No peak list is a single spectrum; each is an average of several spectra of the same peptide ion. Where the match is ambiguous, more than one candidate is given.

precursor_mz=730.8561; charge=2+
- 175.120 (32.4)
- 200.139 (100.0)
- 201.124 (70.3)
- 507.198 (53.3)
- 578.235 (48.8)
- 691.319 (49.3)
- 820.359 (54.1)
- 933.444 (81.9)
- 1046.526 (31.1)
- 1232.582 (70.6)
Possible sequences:
  N[Deamidated]IGEILELAGC[Carbamidomethyl]DR (99%)
Molecular formula: C60H101N17O23S; Calculated monoisotopic mass: 1459.6977 Da; Backbone bonds with an ion: 8 of 12; Species: Escherichia coli
What each peak is: {"y_1": 175.120, "y_4": 507.198, "y_5": 578.235, "y_6": 691.319, "y_7": 820.359, "y_8": 933.444, "y_9": 1046.526, "y_11": 1232.582, "a_2": 201.124}

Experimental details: Species of origin: Escherichia coli. Fragmentation was carried out by HCD.